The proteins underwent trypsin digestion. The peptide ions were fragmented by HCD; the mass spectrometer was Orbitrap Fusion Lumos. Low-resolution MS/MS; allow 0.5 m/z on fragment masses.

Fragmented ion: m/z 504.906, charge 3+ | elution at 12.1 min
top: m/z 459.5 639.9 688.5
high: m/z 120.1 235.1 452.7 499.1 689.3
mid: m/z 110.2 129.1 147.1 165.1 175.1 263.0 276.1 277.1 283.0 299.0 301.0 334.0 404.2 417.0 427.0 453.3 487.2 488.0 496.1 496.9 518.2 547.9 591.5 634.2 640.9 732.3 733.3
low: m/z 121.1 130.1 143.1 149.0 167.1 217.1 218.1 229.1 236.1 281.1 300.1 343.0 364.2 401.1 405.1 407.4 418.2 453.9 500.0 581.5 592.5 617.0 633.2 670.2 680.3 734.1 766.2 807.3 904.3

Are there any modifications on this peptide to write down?
None.

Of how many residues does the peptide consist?
It contains 13 residues.

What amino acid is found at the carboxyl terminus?
Arginine, symbol R.

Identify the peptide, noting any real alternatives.
HPPSPTRDECFAR - 99%

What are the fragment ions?
175.1 is y1 +R, 496.1 is y4 +CFA, 547.9 is y9²⁺, 591.5 is y10²⁺ +S, 639.9 is y11²⁺ +P, 427.0 is y11³⁺, 688.5 is y12²⁺ +P, 459.5 is y12³⁺, 235.1 is b2 +HP, 167.1 is b3²⁺ +P, 634.2 is b11²⁺, 670.2 is b12²⁺ +A, 229.1 is y2-NH3, 217.1 is b2-H2O, 401.1 is b4-H2O, 120.1 is imm F

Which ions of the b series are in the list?
b2, b3, b11 and b12.

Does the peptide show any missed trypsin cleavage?
1, C-terminal to R7.